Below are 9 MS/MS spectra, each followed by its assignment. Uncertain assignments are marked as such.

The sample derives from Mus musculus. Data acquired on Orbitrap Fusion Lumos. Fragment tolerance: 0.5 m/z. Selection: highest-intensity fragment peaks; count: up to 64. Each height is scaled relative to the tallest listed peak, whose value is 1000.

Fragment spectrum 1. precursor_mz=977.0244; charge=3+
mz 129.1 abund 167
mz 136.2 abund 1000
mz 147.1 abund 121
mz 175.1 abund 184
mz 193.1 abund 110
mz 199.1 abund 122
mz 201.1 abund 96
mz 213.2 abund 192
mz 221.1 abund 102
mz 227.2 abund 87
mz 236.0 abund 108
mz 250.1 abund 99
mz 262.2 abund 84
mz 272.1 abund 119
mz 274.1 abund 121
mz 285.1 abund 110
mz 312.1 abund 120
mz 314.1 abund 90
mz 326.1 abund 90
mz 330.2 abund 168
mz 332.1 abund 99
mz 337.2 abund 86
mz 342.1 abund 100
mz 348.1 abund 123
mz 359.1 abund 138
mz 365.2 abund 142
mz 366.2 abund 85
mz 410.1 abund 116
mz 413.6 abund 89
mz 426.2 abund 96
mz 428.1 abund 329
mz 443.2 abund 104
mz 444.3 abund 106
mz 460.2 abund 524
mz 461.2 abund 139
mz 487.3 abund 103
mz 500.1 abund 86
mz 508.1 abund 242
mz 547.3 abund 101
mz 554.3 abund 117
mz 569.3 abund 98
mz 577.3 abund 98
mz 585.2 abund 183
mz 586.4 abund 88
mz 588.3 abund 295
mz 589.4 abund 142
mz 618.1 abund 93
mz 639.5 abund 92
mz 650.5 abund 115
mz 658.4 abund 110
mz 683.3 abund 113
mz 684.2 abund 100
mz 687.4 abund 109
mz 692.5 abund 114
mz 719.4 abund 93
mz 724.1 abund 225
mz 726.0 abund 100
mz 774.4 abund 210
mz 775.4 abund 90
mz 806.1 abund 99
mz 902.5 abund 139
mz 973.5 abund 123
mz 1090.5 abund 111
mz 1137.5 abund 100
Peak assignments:
- 136.2: immonium Y
- 460.2: y4
- 588.3: y5
- 774.4: y7
- 175.1: y1
- 589.4: y5 isotope
- 902.5: y8
- 461.2: y4 isotope
- 973.5: y9
- 683.3: b6-H3PO4
- 1090.5: y20-H3PO4^2
- 658.4: y13-H3PO4^2
- 193.1: a2
- 687.4: y6
- 443.2: y4-NH3 or y12^3
- 487.3: y9^2
- 221.1: b2
- 775.4: y7 isotope
Candidate peptides:
1) GYS(+79.97)S(+79.97)PEPDIQDS(+79.97)SGS(+79.97)EAQSVKPSTR 55%
2) GYS(+79.97)S(+79.97)PEPDIQDS(+79.97)S(+79.97)GSEAQSVKPSTR 25%
3) GYS(+79.97)S(+79.97)PEPDIQDSS(+79.97)GS(+79.97)EAQSVKPSTR 15%

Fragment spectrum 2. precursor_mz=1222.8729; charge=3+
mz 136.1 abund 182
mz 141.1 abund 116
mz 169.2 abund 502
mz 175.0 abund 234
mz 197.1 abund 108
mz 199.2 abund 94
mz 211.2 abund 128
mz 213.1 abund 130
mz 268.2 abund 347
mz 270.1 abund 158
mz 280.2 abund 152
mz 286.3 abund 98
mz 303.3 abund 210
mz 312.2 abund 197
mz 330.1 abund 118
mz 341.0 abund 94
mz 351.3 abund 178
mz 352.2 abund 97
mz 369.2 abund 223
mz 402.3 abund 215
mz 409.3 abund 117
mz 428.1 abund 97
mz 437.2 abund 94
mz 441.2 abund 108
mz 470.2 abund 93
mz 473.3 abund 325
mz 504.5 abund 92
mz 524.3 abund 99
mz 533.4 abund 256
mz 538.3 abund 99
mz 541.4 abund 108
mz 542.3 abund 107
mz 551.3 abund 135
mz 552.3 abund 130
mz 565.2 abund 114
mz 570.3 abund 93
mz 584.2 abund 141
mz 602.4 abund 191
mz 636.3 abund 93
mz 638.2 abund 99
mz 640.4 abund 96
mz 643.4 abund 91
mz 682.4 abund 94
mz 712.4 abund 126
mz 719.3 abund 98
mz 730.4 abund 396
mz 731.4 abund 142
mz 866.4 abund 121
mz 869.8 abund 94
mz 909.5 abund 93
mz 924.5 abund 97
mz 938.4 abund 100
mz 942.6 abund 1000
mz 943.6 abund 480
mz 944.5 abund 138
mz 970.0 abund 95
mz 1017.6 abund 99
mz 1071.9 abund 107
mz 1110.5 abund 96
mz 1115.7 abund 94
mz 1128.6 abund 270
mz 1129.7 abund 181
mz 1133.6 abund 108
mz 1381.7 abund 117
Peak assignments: no ion series assigned
Candidate peptides: unassigned

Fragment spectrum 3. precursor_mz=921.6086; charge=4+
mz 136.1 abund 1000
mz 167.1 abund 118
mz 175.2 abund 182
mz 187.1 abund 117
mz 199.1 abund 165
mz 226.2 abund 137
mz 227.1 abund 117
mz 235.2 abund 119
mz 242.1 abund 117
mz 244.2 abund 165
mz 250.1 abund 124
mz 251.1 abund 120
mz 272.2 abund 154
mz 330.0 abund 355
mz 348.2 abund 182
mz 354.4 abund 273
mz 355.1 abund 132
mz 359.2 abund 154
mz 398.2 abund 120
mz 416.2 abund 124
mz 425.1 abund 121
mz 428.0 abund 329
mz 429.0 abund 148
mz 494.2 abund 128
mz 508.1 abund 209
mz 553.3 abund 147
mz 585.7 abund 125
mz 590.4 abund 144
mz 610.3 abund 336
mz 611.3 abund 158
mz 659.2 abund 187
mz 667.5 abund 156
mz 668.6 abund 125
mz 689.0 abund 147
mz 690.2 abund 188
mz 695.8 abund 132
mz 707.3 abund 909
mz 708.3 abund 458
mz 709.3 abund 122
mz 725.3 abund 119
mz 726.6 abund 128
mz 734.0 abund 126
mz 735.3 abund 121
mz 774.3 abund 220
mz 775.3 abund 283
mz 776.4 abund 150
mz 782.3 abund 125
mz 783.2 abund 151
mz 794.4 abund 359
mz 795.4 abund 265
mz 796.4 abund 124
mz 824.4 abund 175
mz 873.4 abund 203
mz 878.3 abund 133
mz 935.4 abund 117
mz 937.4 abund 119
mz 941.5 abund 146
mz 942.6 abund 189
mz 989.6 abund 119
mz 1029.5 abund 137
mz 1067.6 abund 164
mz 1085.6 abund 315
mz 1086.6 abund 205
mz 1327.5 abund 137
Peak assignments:
- 136.1: immonium Y
- 707.3: y6
- 708.3: y6 isotope
- 794.4: y7
- 330.0: b5^2
- 610.3: y5
- 1085.6: y10
- 354.4: y6^2
- 774.3: b6
- 1086.6: y10 isotope
- 659.2: b5
- 175.2: y1
- 244.2: b2
- 611.3: y5 isotope
- 359.2: b3
- 553.3: y4
- 941.5: y8
- 1327.5: b11
- 226.2: b2-H2O
- 937.4: b7
Candidate peptides:
1) NEDYHDYSSTDVS(+79.97)PEES(+79.97)PSEGLGSFSPGSYQR 45%
2) NEDYHDYSSTDVS(+79.97)PEESPS(+79.97)EGLGSFSPGSYQR 10%
3) NEDYHDYSSTDVSPEES(+79.97)PS(+79.97)EGLGSFSPGSYQR 5%

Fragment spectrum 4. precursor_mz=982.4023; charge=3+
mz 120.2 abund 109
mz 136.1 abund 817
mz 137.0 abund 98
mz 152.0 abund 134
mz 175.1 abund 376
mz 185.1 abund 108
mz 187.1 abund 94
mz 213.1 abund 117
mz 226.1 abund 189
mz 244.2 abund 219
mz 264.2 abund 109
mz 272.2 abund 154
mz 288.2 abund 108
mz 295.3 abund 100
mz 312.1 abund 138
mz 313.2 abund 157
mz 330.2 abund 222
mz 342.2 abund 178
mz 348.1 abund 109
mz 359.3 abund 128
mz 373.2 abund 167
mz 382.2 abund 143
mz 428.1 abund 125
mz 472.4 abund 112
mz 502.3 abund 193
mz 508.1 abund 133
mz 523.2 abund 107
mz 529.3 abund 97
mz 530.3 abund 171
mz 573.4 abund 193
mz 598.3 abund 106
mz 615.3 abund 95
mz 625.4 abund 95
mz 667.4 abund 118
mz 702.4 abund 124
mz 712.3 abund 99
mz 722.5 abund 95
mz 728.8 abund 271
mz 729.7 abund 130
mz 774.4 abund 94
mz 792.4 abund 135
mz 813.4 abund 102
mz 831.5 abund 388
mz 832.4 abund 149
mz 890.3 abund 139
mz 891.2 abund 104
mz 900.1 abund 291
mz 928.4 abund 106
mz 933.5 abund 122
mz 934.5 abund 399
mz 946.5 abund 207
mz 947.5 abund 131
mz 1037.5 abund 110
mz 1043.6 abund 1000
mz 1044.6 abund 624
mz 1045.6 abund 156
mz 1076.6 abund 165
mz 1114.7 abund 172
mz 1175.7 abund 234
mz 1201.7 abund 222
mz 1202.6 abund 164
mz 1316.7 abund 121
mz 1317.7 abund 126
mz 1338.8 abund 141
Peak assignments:
- 1043.6: y9
- 1044.6: y9 isotope
- 831.5: y7
- 175.1: y1
- 1175.7: y22-H2O^2
- 1201.7: y11
- 946.5: y8
- 573.4: y5
- 226.1: b2-H3PO4
- 1114.7: y10
- 1202.6: y11 isotope
- 313.2: b3-H3PO4
- 832.4: y7 isotope
- 890.3: b7-H2O
- 947.5: y8 isotope
- 359.3: y3
- 702.4: y6
- 1316.7: y12
- 472.4: y4
- 120.2: immonium F
- 288.2: y2
- 615.3: b10^2
Candidate peptides:
1) RS(+79.97)SS(+79.97)NESFSSNQSADSAPDEETLALR 25%
2) RSS(+79.97)S(+79.97)NESFSSNQSADSAPDEETLALR 25%
3) RSS(+79.97)SNES(+79.97)FSSNQSADSAPDEETLALR 10%
4) RS(+79.97)SSNES(+79.97)FSSNQSADSAPDEETLALR 10%

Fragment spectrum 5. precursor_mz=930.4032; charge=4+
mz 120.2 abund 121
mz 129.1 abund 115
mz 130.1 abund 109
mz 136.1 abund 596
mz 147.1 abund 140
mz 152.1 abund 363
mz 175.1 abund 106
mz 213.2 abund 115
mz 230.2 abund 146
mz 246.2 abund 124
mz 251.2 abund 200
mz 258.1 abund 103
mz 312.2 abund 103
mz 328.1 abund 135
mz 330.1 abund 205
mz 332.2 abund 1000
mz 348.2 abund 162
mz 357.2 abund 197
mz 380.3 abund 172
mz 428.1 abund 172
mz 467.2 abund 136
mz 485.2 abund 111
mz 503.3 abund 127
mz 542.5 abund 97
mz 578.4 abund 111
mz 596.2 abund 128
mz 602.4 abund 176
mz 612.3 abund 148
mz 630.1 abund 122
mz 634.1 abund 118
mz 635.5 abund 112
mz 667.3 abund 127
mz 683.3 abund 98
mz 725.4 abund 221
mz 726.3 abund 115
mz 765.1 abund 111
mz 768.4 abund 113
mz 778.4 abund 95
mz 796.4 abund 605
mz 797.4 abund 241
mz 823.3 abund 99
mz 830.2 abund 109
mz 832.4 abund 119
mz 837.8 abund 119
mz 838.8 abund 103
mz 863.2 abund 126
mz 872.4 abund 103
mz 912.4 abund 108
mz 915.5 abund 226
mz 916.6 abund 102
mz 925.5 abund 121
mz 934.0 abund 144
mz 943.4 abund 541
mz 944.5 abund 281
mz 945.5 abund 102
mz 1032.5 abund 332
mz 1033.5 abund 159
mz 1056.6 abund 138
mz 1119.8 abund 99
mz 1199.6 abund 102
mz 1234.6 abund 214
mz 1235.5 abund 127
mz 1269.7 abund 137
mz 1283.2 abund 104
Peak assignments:
- 796.4: b7
- 136.1: immonium Y
- 943.4: b8
- 1032.5: y17-H3PO4^2
- 944.5: b8 isotope
- 797.4: b7 isotope
- 725.4: b6
- 1234.6: y21-H3PO4^2
- 251.2: b2
- 357.2: y3-H2O
- 602.4: y5
- 380.3: b3
- 147.1: y1
- 1056.6: b9
- 1269.7: y11
- 467.2: b4
- 596.2: b5
- 503.3: y4
- 246.2: y2
- 120.2: immonium F
- 726.3: b6 isotope
- 129.1: y1-H2O
- 768.4: a7
- 1119.8: y19-H3PO4^2
- 778.4: b7-H2O
Candidate peptides:
1) LHESEEAFIPDDSSQYRT(+79.97)PS(+79.97)PGEQQQVQEVK 60%
2) LHESEEAFIPDDS(+79.97)SQYRTPS(+79.97)PGEQQQVQEVK 10%
3) LHESEEAFIPDDSS(+79.97)QYRTPS(+79.97)PGEQQQVQEVK 10%
4) LHESEEAFIPDDS(+79.97)SQYRT(+79.97)PSPGEQQQVQEVK 5%

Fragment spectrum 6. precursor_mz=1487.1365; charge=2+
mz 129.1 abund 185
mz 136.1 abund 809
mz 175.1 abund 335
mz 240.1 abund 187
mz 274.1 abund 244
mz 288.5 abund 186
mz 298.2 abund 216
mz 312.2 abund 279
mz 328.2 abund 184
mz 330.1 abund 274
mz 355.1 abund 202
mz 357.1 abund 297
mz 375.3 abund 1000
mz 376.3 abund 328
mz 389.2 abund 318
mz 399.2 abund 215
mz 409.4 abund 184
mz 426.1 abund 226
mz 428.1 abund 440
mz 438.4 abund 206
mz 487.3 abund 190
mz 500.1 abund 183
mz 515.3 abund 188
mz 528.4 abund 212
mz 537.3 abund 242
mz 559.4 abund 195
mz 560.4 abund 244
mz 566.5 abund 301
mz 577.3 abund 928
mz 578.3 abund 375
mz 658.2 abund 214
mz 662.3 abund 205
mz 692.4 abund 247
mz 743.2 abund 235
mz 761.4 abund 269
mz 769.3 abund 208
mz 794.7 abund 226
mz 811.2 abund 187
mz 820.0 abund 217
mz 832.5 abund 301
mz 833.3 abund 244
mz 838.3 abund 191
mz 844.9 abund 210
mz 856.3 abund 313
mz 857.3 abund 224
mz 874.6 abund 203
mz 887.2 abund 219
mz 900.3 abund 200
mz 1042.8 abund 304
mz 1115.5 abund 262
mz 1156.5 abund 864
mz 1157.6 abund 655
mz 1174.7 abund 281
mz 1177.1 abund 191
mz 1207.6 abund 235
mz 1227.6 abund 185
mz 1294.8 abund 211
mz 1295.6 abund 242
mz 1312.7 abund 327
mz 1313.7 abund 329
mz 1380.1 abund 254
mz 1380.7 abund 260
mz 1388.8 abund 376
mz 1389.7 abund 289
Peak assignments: no ion series assigned
Candidate peptides: unassigned

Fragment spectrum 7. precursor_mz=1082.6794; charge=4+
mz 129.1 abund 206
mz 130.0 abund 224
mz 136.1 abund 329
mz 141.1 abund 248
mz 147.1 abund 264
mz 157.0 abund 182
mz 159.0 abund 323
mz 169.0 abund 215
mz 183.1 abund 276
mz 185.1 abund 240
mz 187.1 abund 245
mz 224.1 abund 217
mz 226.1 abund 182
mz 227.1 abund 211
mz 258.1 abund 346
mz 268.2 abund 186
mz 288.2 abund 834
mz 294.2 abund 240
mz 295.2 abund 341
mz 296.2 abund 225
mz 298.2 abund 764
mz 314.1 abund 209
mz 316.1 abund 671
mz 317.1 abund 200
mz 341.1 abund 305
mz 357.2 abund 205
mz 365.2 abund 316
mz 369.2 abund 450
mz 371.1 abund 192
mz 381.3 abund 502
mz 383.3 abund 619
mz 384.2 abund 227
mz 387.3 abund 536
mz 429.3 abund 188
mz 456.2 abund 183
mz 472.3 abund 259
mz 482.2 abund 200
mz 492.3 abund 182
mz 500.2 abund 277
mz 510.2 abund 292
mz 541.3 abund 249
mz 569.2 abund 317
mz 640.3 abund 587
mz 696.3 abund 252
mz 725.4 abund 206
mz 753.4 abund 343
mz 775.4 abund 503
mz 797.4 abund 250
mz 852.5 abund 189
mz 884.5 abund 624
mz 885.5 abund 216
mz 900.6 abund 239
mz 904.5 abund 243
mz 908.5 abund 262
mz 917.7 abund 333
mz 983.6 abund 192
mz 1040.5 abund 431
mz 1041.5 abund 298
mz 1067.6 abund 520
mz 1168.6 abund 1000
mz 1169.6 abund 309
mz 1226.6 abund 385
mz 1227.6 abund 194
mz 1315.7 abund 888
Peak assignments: no ion series assigned
Candidate peptides: unknown

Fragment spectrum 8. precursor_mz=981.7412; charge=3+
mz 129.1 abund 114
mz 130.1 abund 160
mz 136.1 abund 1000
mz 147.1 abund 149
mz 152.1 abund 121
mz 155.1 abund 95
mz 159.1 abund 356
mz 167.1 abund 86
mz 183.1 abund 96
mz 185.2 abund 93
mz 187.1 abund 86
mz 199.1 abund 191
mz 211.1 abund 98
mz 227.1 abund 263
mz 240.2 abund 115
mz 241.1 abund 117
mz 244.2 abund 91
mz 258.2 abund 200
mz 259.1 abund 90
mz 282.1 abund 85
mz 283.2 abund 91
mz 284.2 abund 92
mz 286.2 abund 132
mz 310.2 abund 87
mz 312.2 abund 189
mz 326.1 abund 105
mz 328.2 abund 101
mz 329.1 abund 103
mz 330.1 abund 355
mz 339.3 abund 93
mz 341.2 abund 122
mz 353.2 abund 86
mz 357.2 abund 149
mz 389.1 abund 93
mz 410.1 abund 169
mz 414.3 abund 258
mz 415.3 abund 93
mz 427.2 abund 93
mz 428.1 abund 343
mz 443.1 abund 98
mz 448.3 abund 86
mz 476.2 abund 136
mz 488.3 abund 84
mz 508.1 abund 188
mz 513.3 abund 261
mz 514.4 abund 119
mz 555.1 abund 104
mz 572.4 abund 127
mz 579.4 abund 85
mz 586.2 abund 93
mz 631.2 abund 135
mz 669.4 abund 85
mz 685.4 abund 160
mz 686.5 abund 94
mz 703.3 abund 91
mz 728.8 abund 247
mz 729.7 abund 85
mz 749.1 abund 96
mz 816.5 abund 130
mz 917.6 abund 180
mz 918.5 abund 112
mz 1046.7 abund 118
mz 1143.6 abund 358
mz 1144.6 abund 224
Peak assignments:
- 1143.6: y11
- 159.1: immonium W
- 513.3: y5
- 414.3: y4
- 1144.6: y11 isotope
- 258.2: a2
- 917.6: y9
- 130.1: y1-NH3
- 685.4: y7
- 357.2: y3
- 147.1: y1
- 286.2: b2
- 816.5: y8
- 572.4: y11^2
- 514.4: y5 isotope
- 1046.7: y10
- 129.1: y1-H2O
- 918.5: y9 isotope
- 339.3: y3-H2O
- 415.3: y4 isotope
- 488.3: b4
Candidate peptides:
1) WVDSS(+79.97)PENSGSDWDSAPETMGDVGPLK 65%
2) WVDSSPENSGSDWDS(+79.97)APETMGDVGPLK 15%
3) WVDSSPENS(+79.97)GSDWDSAPETMGDVGPLK 5%
4) WVDS(+79.97)SPENSGSDWDSAPETMGDVGPLK 5%

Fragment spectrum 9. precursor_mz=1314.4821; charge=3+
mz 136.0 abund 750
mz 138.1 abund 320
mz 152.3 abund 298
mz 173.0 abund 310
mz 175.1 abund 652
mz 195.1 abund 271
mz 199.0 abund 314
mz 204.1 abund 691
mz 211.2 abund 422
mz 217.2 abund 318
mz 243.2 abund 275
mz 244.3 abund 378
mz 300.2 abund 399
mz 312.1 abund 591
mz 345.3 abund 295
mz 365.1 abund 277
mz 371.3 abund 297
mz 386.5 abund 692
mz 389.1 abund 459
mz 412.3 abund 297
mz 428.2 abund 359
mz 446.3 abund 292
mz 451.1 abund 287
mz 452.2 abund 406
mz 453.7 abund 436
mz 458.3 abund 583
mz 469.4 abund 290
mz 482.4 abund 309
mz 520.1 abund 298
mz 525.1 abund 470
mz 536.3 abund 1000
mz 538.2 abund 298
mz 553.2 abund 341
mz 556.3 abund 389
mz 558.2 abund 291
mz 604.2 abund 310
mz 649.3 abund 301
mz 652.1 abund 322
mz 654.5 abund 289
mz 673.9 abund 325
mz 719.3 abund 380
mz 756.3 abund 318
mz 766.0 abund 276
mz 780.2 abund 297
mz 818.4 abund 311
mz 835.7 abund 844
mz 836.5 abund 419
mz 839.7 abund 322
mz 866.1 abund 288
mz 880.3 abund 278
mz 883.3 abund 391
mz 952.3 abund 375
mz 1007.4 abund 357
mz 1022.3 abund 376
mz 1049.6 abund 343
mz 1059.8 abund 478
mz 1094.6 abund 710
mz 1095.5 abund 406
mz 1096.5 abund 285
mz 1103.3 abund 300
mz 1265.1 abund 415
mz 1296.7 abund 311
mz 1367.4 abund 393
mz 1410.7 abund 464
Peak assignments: no ion series assigned
Candidate peptides: no reliable match